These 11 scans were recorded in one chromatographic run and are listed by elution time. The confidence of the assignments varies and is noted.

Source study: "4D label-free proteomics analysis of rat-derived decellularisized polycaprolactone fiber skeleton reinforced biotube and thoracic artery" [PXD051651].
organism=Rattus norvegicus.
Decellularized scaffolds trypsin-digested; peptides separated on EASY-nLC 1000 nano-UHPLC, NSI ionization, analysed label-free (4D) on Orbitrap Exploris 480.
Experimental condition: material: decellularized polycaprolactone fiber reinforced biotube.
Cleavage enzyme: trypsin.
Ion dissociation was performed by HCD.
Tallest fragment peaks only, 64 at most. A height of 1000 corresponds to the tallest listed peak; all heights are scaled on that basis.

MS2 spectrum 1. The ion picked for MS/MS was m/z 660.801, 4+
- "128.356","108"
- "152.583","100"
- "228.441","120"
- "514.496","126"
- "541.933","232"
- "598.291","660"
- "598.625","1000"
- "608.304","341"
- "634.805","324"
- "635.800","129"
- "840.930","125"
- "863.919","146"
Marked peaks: none made
Peptide matches: no confident match

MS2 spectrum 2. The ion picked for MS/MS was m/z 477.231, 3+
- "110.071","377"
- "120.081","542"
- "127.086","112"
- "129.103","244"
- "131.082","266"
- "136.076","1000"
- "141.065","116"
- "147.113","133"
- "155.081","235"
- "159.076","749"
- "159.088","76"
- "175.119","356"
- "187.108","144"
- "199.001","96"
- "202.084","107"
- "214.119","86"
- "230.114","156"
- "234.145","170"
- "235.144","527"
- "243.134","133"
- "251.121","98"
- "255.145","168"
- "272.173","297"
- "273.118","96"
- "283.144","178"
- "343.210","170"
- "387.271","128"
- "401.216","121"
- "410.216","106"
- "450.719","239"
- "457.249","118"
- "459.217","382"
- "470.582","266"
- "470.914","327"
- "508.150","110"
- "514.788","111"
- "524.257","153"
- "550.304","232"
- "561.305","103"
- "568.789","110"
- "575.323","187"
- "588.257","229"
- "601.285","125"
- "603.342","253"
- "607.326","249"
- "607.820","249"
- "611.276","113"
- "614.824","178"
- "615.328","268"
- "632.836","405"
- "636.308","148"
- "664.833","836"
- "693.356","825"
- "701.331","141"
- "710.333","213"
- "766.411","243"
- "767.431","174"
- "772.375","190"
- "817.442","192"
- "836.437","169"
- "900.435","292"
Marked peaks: 110.071: imm H | 131.082: a2 | 141.065: b2-18 | 159.076: b2 | 175.119: y1 | 230.114: b3 | 273.118: ASN internal | 450.719: y8^2 | 459.217: y3 | 524.257: y4-64 | 588.257: y4 | 636.308: y12^2 | 664.833: y13^2 | 701.331: y5 | 772.375: y6 | 836.437: y8-64 | 900.435: y8
Peptide matches: {"TGASNVGAAIEHM(+15.99)R": "99%"}
Mods: oxidation on M13
Monoisotopic mass: 1428.6780 Da
Matched intensity: 33%
Organism: Rattus norvegicus

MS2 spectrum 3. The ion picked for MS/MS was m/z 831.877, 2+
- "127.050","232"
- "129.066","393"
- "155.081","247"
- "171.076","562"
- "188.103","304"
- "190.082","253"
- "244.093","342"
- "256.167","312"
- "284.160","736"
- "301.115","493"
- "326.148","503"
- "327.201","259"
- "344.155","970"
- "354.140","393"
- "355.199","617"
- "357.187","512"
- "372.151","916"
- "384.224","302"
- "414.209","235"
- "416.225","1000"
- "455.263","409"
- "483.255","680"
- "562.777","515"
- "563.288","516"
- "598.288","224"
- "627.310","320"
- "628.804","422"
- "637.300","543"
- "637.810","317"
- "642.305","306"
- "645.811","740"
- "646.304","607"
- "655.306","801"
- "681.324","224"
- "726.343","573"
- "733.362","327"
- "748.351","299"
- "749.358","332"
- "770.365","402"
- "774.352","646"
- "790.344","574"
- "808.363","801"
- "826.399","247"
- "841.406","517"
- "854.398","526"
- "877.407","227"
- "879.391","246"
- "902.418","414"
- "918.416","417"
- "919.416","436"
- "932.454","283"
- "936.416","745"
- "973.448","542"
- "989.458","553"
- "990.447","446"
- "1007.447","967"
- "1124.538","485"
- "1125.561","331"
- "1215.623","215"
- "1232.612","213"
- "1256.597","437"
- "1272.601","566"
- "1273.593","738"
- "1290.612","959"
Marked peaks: none made
Peptide matches: none found

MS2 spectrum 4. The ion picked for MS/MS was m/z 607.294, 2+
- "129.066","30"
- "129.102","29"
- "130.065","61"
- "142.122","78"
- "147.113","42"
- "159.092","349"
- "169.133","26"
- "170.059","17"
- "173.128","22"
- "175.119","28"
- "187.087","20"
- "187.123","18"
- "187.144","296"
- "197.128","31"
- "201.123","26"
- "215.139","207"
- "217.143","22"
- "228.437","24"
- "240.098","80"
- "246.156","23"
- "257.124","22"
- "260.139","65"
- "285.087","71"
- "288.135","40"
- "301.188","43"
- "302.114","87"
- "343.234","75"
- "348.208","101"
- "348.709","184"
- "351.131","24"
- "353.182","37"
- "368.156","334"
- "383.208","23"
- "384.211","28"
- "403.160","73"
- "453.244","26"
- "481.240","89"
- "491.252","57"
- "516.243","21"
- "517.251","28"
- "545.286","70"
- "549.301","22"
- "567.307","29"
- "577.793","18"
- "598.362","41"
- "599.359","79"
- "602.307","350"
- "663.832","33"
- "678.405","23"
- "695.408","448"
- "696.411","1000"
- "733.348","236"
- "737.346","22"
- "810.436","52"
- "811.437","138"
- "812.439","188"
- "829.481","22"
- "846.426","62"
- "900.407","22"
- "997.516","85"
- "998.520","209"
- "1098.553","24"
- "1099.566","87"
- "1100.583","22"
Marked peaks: 175.119: y1 | 240.098: b2 | 246.156: y2 | 351.131: b3-17 | 368.156: b3 | 453.244: a4 | 481.240: b4 | 545.286: y5 | 602.307: y6 | 733.348: y7 | 846.426: y8
Peptide matches: {"(-17.03)-QQQLMGPAMAR": "99%"}
Mods: cyclisation to pyroglutamate on the N-terminus
Monoisotopic mass: 1212.5743 Da
Matched intensity: 22%
Likely co-fragmented peptide: ITWDPPSAPVK [z=2] - 147.113: y1 | 215.139: b2 | 343.234: y3 | 516.243: b4 | 695.408: y7 | 810.436: y8

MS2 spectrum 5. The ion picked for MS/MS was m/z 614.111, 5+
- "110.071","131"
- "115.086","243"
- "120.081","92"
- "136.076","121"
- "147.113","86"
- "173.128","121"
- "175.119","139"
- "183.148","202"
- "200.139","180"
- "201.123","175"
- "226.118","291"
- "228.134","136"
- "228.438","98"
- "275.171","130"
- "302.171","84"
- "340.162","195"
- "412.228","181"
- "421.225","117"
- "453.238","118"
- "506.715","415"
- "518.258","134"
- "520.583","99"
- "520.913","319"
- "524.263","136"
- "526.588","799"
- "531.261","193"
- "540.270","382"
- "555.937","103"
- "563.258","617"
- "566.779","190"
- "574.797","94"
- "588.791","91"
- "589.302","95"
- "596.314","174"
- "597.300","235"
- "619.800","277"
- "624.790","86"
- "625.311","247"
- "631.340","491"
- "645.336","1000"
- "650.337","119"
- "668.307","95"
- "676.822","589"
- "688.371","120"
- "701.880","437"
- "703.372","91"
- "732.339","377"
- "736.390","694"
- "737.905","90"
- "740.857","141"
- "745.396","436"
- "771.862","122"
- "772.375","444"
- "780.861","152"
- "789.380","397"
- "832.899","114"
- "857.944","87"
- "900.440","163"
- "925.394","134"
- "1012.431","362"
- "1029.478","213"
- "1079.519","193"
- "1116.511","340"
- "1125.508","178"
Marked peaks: 110.071: imm H | 147.113: y1 | 173.128: SI-28 internal | 200.139: NL-28 internal | 201.123: SI internal | 226.118: PQ internal | 228.134: NL internal | 275.171: y2 | 340.162: PQN internal | 412.228: y3 | 506.715: y8^2 | 526.588: y13^3 | 531.261: b10-18^2 | 540.270: b10^2 | 563.258: y9^2 | 588.791: b11^2 | 619.800: y10^2 | 645.336: b12^2 | 650.337: y5 | 668.307: y11-17^2 | 676.822: y11^2 | 701.880: b13^2 | 732.339: y12-17^2 | 736.390: b14-18^2 | 740.857: y12^2 | 745.396: b14^2 | 780.861: y13-17^2 | 789.380: y13^2 | 832.899: y14^2 | 857.944: b16^2 | 925.394: y7 | 1012.431: y8 | 1079.519: b10 | 1125.508: y9
Peptide matches: {"VSIHSLGHM(+15.99)TPILSPQNLLSC(+57.02)DTHHQK": "99%"}
Mods: oxidation on M9 and carbamidomethylation on C21
Monoisotopic mass: 3065.5175 Da
Matched intensity: 66%
Organism: Rattus norvegicus

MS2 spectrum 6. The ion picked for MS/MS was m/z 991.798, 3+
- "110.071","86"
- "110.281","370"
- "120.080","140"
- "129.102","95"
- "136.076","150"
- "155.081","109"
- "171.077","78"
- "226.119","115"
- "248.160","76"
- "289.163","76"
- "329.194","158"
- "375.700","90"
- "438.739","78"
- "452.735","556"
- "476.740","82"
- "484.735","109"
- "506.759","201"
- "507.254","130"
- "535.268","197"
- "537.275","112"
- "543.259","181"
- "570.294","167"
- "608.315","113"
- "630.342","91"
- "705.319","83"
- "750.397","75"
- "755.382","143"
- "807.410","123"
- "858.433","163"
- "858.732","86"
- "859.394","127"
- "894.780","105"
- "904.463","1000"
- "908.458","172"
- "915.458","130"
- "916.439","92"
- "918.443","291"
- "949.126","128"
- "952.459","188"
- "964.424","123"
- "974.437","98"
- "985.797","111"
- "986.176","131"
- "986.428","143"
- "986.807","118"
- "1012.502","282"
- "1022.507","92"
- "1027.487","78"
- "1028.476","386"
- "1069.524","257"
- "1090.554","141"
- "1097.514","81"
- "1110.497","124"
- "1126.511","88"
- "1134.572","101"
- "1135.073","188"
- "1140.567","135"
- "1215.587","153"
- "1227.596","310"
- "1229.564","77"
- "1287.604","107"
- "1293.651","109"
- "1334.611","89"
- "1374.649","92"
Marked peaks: 110.071: imm H | 120.080: imm F | 129.102: y1-18 | 136.076: imm Y | 248.160: y2 | 537.275: b6 | 608.315: b7 | 755.382: b8 | 918.443: b9 | 985.797: prec-18^3 | 1028.476: y19^2 | 1126.511: y9 | 1287.604: y23^2 | 1334.611: y11
Peptide matches: {"GGTLAHAFYPGPGIQGDAHFDEAETWTK": "90%"}
Mods: none
Monoisotopic mass: 2972.3729 Da
Matched intensity: 20%
Organism: Rattus norvegicus

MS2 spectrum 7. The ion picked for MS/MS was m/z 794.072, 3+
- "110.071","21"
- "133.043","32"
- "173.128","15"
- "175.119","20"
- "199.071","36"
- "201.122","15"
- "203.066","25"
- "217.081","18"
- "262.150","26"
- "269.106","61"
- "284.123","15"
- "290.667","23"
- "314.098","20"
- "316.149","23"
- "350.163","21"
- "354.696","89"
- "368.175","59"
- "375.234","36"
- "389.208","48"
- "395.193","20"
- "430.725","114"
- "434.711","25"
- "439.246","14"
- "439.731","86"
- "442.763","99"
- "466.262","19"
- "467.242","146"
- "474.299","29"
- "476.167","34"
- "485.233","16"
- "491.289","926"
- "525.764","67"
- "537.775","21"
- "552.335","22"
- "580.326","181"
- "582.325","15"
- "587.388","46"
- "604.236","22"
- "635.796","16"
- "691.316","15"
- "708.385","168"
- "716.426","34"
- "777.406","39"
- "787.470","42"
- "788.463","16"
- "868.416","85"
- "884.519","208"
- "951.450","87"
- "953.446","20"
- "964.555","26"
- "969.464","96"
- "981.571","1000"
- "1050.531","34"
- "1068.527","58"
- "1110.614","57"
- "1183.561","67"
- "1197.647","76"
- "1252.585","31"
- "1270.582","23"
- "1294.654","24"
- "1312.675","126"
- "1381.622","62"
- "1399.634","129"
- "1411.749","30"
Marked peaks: 110.071: imm H | 133.043: imm C(cam) | 173.128: TV-28 internal | 175.119: y1 | 199.071: SE-18 internal | 201.122: TV internal | 203.066: DS internal | 217.081: SE internal | 262.150: y2 | 269.106: b2 | 290.667: b5^2 | 316.149: TVD internal | 350.163: b3-18 | 354.696: b6^2 | 368.175: b3 | 375.234: y3 | 395.193: EPPA internal | 434.711: b7^2 | 439.246: a4 | 442.763: y8^2 | 467.242: b4 | 474.299: y4 | 485.233: b8^2 | 491.289: y9^2 | 525.764: b9-18^2 | 552.335: a5 | 580.326: b5 | 587.388: y5 | 635.796: b11^2 | 691.316: b12-18^2 | 708.385: b6 | 716.426: y6 | 787.470: y7 | 868.416: b7 | 884.519: y8 | 951.450: b8-18 | 969.464: b8 | 981.571: y9 | 1050.531: b9-18 | 1068.527: b9 | 1110.614: y10 | 1183.561: b10 | 1197.647: y11 | 1252.585: b11-18 | 1270.582: b11 | 1294.654: y12-18 | 1312.675: y12 | 1381.622: b12-18 | 1399.634: b12 | 1411.749: y13
Peptide matches: {"HMVVIQC(+57.02)TVDSEPPAELVLSR": "99%"}
Mods: carbamidomethylation on C7
Monoisotopic mass: 2379.1927 Da
Matched intensity: 90%
Organism: Rattus norvegicus

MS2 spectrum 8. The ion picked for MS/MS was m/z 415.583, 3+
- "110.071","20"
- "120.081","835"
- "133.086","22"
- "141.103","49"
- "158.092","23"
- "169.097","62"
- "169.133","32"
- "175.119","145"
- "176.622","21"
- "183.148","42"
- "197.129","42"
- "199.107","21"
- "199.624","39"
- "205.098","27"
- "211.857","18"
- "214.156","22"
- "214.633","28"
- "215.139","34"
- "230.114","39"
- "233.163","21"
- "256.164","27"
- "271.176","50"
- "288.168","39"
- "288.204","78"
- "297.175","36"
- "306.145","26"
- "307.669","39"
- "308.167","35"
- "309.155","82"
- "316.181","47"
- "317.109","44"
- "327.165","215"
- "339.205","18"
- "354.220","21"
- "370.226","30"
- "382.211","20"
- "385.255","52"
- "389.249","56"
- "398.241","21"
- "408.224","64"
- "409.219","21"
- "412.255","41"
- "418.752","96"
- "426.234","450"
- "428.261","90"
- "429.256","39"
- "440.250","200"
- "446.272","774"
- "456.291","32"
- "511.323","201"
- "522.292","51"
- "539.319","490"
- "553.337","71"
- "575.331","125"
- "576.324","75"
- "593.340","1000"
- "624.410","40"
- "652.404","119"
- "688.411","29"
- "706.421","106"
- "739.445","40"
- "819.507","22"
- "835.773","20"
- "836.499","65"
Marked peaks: 120.081: imm F | 158.092: y1-17 | 169.133: a2 | 175.119: y1 | 197.129: b2 | 199.107: PT internal | 205.098: FG internal | 214.633: y4-18^2 | 215.139: TL internal | 230.114: TQ internal | 271.176: y2-17 | 288.168: y5-18^2 | 288.204: y2 | 297.175: y5^2 | 306.145: FGT internal | 309.155: PTQ-18 internal | 327.165: PTQ internal | 389.249: y3 | 398.241: a4 | 408.224: b4-18 | 426.234: b4 | 428.261: y4-18 | 440.250: PTQI internal | 446.272: y4 | 511.323: a5 | 522.292: b5-17 | 539.319: b5 | 553.337: PTQIL internal | 575.331: y5-18 | 593.340: y5 | 624.410: a6 | 652.404: b6 | 688.411: y6-18 | 706.421: y6 | 819.507: y7
Peptide matches: {"VPTQILFGTLR": "99%"}
Mods: none
Monoisotopic mass: 1243.7289 Da
Matched intensity: 84%

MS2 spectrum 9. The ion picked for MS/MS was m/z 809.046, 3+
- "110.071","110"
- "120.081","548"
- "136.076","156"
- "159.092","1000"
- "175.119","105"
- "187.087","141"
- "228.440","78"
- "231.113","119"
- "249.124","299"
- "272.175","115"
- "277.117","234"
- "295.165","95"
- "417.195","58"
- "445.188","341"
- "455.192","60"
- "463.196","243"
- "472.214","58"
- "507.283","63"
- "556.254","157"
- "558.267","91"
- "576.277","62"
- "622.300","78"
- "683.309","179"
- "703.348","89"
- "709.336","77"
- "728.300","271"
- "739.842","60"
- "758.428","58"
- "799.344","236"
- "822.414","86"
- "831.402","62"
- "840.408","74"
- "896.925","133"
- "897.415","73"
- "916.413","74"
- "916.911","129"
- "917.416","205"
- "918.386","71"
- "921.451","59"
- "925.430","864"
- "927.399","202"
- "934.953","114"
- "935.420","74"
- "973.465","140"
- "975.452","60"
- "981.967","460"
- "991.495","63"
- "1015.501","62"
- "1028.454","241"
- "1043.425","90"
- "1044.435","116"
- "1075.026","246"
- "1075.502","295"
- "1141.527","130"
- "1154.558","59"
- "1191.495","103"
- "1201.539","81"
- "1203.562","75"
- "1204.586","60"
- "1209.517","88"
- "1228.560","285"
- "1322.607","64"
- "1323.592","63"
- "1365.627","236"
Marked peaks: 110.071: imm H | 120.081: imm F | 136.076: imm Y | 159.092: imm W | 175.119: y1 | 249.124: a2 | 277.117: b2 | 445.188: b3-18 | 455.192: y8-18^2 | 463.196: b3 | 556.254: y4 | 558.267: b4-18 | 576.277: b4 | 683.309: y12^2 | 728.300: y6 | 739.842: y13^2 | 799.344: y7 | 840.408: b15-18^2 | 896.925: y16^2 | 916.413: y17-18^2 | 916.911: y17-17^2 | 917.416: y17-17^2 iso1 | 925.430: y17^2 | 927.399: y8 | 973.465: y18-17^2 | 981.967: y18^2 | 1028.454: y9 | 1075.026: y19^2 | 1141.527: y10 | 1228.560: y11 | 1365.627: y12
Peptide matches: {"EFWLGNEALHSLTQAGDYSMR": "99%"}
Mods: none
Monoisotopic mass: 2424.1168 Da
Matched intensity: 73%

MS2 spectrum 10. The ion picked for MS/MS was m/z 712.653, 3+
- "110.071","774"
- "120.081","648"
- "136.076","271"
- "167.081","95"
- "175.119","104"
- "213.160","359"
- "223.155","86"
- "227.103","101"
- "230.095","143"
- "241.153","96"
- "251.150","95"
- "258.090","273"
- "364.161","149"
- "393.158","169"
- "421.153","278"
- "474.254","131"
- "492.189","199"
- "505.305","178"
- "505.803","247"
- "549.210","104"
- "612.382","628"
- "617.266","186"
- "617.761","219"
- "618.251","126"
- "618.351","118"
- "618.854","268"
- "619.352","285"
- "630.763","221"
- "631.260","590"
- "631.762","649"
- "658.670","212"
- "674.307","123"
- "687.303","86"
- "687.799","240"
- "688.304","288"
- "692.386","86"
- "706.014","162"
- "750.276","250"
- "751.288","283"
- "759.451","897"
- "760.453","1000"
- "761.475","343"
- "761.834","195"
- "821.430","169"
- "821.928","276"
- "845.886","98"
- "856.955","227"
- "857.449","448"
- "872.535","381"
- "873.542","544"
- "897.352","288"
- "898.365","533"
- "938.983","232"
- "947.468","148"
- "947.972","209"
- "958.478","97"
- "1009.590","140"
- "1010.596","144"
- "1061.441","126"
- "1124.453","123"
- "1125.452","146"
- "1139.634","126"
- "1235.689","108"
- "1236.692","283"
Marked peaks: 120.081: imm F | 136.076: imm Y | 898.365: y8 | 1061.441: y9
Peptide matches: {"GPDDLLLGM(+15.99)FYDTDDASFK": "60%"}

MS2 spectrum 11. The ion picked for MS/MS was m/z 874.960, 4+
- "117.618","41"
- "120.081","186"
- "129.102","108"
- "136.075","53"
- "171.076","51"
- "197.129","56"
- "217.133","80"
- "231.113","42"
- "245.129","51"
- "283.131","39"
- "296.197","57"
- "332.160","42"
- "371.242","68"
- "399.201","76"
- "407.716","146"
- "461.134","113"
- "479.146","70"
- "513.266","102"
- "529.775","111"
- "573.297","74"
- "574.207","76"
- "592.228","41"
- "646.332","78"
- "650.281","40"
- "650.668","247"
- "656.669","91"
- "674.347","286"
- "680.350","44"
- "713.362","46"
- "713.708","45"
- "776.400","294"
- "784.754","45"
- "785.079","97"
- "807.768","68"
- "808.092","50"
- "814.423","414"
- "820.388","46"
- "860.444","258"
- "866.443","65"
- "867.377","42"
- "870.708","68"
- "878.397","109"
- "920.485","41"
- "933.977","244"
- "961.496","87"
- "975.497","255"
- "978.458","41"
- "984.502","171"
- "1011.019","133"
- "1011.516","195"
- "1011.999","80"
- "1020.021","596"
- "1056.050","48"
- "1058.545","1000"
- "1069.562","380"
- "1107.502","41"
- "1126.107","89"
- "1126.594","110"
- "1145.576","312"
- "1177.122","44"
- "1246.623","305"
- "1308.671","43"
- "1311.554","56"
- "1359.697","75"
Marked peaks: 120.081: imm F | 197.129: PV internal | 217.133: PF-28 internal | 245.129: PF internal | 332.160: SPF internal | 371.242: y3 | 399.201: y8-17^2 | 407.716: y8^2 | 529.775: y10^2 | 573.297: y11^2 | 646.332: y6 | 656.669: b20^3 | 680.350: y13^2 | 713.362: b22^3 | 776.400: b16^2 | 784.754: b24^3 | 814.423: y8 | 860.444: b18^2 | 870.708: prec-17^4 | 933.977: b19^2 | 961.496: y9 | 975.497: b20-18^2 | 984.502: b20^2 | 1011.019: b21-18^2 | 1011.516: b21-17^2 | 1020.021: b21^2 | 1058.545: y10 | 1069.562: b22^2 | 1126.107: b23^2 | 1145.576: y11 | 1246.623: y12 | 1359.697: y13
Peptide matches: {"GGKPQFGLGELSAHATPAFTAVLTSPFPASGMPVR": "90%"}
Mods: none
Monoisotopic mass: 3495.7973 Da
Matched intensity: 72%
Organism: Rattus norvegicus